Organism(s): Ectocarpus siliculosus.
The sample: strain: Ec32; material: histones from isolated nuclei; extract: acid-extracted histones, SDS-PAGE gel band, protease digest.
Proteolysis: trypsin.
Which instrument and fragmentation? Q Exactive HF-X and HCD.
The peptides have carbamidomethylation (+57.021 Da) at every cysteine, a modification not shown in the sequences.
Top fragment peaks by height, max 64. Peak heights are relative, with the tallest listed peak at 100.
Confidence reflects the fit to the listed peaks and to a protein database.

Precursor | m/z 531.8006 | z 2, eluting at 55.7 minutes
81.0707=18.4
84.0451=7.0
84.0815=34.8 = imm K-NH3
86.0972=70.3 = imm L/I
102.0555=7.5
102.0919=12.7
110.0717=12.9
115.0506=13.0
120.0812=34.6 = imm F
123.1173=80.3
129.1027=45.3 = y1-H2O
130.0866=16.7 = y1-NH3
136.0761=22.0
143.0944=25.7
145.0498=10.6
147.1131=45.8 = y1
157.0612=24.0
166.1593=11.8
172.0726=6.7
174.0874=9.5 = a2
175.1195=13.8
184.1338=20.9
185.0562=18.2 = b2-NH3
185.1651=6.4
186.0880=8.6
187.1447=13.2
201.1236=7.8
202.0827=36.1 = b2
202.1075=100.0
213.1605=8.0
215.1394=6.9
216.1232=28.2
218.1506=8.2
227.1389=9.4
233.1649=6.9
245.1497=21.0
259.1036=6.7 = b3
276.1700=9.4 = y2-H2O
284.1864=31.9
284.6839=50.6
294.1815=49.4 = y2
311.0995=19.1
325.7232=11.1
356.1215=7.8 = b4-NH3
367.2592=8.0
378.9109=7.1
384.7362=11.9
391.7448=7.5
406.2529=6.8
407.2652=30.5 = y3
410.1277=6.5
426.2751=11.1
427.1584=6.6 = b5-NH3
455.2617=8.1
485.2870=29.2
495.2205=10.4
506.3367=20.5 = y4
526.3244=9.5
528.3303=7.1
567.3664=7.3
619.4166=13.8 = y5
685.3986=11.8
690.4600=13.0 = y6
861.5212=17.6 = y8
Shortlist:
1) SNGNALVIFK (99%)
Modifications: none | Theoretical neutral mass: 1061.5869 Da | Bond coverage: 8 of 9 | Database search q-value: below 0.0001 | Protein: RRM domain-containing protein (Esi_0370_0009, D8LLT1) | Residues: 147-156 | Precursor neutral mass: 1061.587 Da | Order taken from the database: S1-N2